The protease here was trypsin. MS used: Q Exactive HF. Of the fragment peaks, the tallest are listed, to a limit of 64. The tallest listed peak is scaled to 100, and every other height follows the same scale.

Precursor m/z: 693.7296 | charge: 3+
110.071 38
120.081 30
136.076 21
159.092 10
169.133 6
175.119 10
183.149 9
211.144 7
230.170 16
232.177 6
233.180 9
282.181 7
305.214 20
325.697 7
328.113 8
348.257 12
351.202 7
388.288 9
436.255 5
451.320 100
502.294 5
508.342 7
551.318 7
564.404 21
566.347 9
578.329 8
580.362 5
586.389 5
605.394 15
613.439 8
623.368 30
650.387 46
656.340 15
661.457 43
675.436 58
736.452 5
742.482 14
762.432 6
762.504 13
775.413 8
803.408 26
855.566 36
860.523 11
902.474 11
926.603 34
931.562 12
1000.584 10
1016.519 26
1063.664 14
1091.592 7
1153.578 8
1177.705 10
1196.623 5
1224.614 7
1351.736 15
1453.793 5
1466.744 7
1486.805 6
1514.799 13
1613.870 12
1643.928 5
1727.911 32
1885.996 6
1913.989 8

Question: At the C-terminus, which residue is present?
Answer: Residue: arginine (R).

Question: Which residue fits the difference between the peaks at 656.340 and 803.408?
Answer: Here the gap is 147.068, a match for phenylalanine (F) with its residue mass of 147.068.

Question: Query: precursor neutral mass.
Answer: That works out to 2078.167 Da: (m/z − 1.00728) × 3.

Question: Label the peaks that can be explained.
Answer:
mz,ion
175.119,y_1
613.439,y_5
742.482,y_6
855.566,y_7
926.603,y_8
1063.664,y_9
1177.705,y_10
1643.928,y_14
436.255,b_1
656.340,b_3
803.408,b_4
902.474,b_5
1016.519,b_6
1153.578,b_7
1224.614,b_8
1466.744,b_10
775.413,a_4
1196.623,a_8
110.071,imm(H)
120.081,imm(F)
136.076,imm(Y)
305.214,whole tag

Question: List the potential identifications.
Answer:
  [TMTpro]-MYGFVNHALELLVIR (almost certain, 99%)

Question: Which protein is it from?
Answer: Guanylate cyclase soluble subunit beta-1 (Gucy1b1, P20595), residues 1 to 15 (other genes whose proteins hold it: 1).

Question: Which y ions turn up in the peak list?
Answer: y1, y5, y6, y7, y8, y9, y10 and y14.

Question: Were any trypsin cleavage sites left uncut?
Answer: There are none.